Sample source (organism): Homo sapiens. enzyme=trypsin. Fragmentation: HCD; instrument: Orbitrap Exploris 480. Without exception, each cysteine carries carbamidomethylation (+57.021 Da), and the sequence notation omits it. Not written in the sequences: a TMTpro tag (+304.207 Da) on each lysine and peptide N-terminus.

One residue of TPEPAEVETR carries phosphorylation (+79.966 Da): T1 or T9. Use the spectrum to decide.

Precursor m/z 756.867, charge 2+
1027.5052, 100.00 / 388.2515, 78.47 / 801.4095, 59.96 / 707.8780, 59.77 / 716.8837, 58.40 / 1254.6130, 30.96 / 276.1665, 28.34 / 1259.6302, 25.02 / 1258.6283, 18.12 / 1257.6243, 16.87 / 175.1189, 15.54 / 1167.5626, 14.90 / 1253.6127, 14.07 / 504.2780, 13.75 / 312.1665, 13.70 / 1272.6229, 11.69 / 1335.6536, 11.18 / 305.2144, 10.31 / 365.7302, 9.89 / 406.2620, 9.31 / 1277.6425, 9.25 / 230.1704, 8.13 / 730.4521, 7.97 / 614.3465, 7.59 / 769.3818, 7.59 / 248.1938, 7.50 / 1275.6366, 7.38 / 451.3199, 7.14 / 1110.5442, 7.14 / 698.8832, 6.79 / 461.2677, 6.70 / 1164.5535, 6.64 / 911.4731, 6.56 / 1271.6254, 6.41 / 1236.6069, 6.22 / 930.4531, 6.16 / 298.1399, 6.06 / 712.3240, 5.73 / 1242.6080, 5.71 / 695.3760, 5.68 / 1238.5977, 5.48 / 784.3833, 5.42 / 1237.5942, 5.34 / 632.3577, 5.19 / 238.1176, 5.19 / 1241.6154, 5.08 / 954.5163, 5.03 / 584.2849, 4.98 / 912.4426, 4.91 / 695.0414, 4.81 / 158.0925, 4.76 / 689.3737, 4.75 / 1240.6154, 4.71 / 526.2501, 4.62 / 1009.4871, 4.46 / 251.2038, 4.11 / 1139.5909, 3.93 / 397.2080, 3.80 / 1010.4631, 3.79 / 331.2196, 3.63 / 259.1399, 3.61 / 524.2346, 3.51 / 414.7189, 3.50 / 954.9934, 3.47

So it is T1: T(+79.97)PEPAEVETR. ion(s): y2 at 276.1665, y7 at 801.4095 and y9 at 1027.5052 | fits: T1 | does not fit: T9.

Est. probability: 99%
Annotated peaks: 158.0925 y1-NH3, 175.1189 y1, 259.1399 y2-NH3, 276.1665 y2, 298.1399 int. EPA, 305.2144 tag ion, 397.2080 int. PAEV, 504.2780 y4, 524.2346 int. PEPAE, 526.2501 int. PAEVE, 614.3465 b3-H3PO4, 707.8780 p-H3PO4^2, 712.3240 b3, 784.3833 y7-NH3, 801.4095 y7, 911.4731 b6-H3PO4, 912.4426 y8-H2O, 930.4531 y8, 1009.4871 y9-H2O, 1027.5052 y9, 1139.5909 b8-H3PO4